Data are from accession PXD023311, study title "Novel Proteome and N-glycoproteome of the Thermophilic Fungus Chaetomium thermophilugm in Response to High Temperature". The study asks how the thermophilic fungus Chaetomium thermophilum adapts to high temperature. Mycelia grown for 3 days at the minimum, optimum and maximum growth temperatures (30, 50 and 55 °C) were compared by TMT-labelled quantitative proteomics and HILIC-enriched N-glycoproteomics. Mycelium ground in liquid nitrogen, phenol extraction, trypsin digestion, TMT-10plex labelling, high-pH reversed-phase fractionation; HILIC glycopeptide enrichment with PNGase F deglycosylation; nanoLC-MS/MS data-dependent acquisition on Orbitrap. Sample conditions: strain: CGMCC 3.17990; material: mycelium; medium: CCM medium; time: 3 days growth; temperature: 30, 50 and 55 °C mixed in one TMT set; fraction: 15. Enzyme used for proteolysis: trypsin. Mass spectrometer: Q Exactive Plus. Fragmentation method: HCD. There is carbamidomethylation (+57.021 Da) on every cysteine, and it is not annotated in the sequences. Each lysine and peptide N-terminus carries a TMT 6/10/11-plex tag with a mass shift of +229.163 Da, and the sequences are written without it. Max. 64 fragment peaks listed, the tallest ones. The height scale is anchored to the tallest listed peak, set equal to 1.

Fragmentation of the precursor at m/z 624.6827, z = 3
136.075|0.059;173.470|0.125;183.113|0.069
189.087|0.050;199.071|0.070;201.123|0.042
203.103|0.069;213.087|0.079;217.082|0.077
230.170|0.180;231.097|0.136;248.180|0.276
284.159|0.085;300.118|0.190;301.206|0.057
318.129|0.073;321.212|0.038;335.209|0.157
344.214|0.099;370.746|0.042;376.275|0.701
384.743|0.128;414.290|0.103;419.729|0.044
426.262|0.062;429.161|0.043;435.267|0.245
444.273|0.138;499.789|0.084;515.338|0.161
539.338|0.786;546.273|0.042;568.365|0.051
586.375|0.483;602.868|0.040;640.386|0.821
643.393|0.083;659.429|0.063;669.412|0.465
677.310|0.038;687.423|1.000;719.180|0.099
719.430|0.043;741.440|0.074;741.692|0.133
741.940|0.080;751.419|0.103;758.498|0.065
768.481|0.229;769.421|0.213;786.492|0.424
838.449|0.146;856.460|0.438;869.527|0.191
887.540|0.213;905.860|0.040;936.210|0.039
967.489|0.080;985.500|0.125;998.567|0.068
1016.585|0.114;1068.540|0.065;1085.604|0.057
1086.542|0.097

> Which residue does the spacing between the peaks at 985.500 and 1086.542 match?
A difference of 101.042 is observed; it matches threonine (T), residue mass 101.048.

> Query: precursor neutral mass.
The calculation (m/z − 1.00728) × 3 returns 1871.026 Da.

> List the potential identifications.
  ALTATVTESETYK (confidence 0.99)

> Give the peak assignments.
687.423 b5, 640.386 y3, 539.338 y2, 376.275 y1, 586.375 b4, 669.412 b5-H2O, 856.460 y5, 786.492 b6, 768.481 b6-H2O, 769.421 y4, 887.540 b7, 869.527 b7-H2O, 300.118 int. TES-H2O, 230.170 whole tag, 515.338 b3, 838.449 y5-H2O, 231.097 int. TE, 985.500 y6, 1016.585 b8, 414.290 b2, 751.419 y4-H2O, 1086.542 y7, 967.489 y6-H2O, 213.087 int. TE-H2O, 217.082 int. ES, 318.129 int. TES, 199.071 int. ES-H2O, 183.113 int. TV-H2O, 203.103 int. TE-CO, 998.567 b8-H2O, 1068.540 y7-H2O, 758.498 a6, 659.429 a5, 136.075 immonium Y, 1085.604 b9-H2O, 301.206 b1, 568.365 b4-H2O, 189.087 int. ES-CO, 419.729 y5-H2O++, 201.123 int. TV

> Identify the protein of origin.
Meiotic expression up-regulated protein 6 PH domain-containing protein (CTHT_0073550, G0SHV9, Chaetomium thermophilum), residues 203 to 215.

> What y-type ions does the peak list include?
y1, y2, y3, y4, y5, y6 and y7.